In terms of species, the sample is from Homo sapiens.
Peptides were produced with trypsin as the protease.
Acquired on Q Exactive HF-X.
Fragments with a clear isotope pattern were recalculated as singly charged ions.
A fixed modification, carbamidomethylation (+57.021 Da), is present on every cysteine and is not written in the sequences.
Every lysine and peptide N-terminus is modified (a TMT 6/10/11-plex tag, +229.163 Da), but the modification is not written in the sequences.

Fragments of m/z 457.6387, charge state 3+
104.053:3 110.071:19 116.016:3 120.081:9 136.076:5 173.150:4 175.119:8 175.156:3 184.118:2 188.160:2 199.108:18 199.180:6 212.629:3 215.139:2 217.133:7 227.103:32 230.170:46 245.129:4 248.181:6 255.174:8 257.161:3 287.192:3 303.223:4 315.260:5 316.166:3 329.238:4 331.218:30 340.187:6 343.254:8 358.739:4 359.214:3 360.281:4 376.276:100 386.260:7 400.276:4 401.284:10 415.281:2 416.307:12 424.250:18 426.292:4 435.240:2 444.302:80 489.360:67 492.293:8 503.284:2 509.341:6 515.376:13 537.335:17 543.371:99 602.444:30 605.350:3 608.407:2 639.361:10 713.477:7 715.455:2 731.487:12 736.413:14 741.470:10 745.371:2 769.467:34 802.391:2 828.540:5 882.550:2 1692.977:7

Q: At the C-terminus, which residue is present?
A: Lysine (K)

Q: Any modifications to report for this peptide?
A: No, nothing to report.

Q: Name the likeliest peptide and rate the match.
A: TLVPELIK
P(correct): 0.99
Other contenders: none found

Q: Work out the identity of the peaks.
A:
199.108  int. PE-CO
227.103  int. PE
230.170  tag ion
303.223  a1
331.218  b1
340.187  int. PEL
376.276  y1
416.307  a2
426.292  b2-H2O
444.302  b2
489.360  y2
515.376  a3
543.371  b3
602.444  y3
713.477  y4-H2O
731.487  y4
741.470  a5
769.467  b5
828.540  y5
882.550  b6

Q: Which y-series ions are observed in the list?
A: y1, y2, y3, y4 and y5.

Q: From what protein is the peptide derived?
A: Methylmalonyl-CoA mutase, mitochondrial (MMUT, P22033), residues 680 to 687.

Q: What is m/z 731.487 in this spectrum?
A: At m/z 731.487 the ion is y4, which denotes the last 4 residues (ELIK), charge 1+.

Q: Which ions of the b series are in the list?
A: b1, b2, b3, b5 and b6.